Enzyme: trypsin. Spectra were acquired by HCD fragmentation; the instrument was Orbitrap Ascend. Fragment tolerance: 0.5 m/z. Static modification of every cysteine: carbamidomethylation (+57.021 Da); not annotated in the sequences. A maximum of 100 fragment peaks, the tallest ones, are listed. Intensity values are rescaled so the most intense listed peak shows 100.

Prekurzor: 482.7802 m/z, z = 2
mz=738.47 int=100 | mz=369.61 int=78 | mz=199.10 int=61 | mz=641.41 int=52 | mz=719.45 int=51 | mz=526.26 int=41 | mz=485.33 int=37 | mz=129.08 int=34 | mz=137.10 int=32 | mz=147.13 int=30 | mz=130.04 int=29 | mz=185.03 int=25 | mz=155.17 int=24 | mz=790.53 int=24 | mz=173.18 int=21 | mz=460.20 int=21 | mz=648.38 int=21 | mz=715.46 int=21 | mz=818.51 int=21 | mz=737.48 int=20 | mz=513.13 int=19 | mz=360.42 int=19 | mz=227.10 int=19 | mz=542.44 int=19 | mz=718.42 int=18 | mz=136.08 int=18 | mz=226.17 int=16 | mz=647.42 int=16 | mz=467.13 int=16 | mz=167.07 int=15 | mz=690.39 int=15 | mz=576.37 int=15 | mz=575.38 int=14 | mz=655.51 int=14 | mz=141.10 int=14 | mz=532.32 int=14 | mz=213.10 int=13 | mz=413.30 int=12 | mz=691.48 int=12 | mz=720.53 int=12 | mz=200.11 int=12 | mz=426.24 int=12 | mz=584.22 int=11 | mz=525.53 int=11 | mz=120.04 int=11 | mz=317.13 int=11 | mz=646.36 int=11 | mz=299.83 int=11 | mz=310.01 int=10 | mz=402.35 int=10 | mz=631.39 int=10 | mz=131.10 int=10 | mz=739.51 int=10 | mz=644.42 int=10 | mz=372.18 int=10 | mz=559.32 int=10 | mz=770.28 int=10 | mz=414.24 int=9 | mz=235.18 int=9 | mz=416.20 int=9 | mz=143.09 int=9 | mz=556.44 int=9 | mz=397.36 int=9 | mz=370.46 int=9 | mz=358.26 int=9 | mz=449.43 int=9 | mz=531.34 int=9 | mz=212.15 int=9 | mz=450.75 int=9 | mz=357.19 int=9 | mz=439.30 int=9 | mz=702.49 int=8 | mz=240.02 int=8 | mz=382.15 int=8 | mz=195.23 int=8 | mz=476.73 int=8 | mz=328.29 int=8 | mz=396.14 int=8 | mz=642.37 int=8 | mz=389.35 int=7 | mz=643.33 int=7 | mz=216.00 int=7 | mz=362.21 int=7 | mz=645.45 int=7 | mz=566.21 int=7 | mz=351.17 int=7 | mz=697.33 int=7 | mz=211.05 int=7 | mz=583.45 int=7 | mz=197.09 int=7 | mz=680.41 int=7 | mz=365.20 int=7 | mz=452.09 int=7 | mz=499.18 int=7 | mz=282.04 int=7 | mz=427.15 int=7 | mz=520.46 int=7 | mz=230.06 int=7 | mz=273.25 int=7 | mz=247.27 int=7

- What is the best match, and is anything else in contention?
  1) ILPDSGGVAK[Label:13C(6)15N(2)] (99%)

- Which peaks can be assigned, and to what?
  {"y(1)+": 155.17, "y(2)+": 226.17, "y(4)+": 382.15, "y(7)+": 641.41, "y(8)+": 738.47, "y(8)++": 369.61, "b(2)+": 227.10, "b(6)+": 583.45, "y(1)-H2O+": 137.10, "y(4)-NH3+": 365.20, "a(2)+": 199.10, "b(4)+ or y(5)+": 439.30, "y(6)+ or b(5)+": 526.26, "y(7)+ isotope": 642.37}

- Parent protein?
  CCR4-NOT transcription complex subunit 1 (CNOT1, A5YKK6), residues 239 to 248.

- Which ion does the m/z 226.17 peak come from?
  The peak at m/z 226.17 comes from y(2)+, that is, the last 2 residues (AK), charge 1+.

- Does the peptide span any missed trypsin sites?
  No.